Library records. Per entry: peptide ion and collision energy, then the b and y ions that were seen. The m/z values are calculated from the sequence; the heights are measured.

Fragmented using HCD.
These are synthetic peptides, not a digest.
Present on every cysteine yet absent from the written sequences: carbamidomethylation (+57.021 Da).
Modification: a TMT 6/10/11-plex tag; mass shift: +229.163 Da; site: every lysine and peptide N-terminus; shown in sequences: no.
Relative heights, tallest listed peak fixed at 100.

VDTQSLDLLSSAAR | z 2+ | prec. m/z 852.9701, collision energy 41
175.1190[80%][y1] 246.1561[12%][y2]
317.1932[20%][y3] 329.2386[32%][b1]
404.2252[12%][y4] 444.2656[83%][b2]
491.2572[15%][y5] 545.3132[16%][b3]
604.3413[11%][y6] 673.3718[31%][b4]
717.4254[100%][y7] 760.4039[27%][b5]
832.4523[10%][y8] 873.4879[8%][b6]
945.5364[7%][y9] 988.5148[81%][b7]
1032.5684[12%][y10] 1101.5989[18%][b8]
1160.6270[6%][y11] 1214.6830[4%][b9]
1261.6747[28%][y12] 1301.7150[1%][b10]
1376.7015[12%][y13]

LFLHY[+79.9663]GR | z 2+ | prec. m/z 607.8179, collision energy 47
175.1190[49%][y1] 232.1404[25%][y2]
306.6181[5%][y4^2] 343.2543[83%][b1]
370.7365[6%][b4^2] 475.1701[25%][y3]
490.3227[100%][b2] 492.2513[2%][b5^2]
603.4067[64%][b3] 612.2290[18%][y4]
725.3130[9%][y5] 740.4656[5%][b4]
872.3815[8%][y6]

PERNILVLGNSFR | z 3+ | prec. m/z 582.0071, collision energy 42
175.1190[100%][y1] 306.6870[49%][b3^2]
322.1874[16%][y2] 363.7084[50%][b4^2]
409.2194[14%][y3] 420.2505[34%][b5^2]
456.2656[28%][b2] 476.7925[67%][b6^2]
523.2623[8%][y4] 526.3267[51%][b7^2]
580.2838[61%][y5] 582.8687[24%][b8^2]
611.3795[37%][b9^2] 612.3667[8%][b3]
644.8779[12%][y11^2] 668.4009[35%][b10^2]
693.3679[70%][y6] 711.9169[6%][b11^2]
726.4096[6%][b4] 792.4363[52%][y7]
839.4937[5%][b5] 905.5203[29%][y8]
952.5778[11%][b6] 1018.6044[13%][y9]
1051.6461[5%][b7] 1132.6473[11%][y10]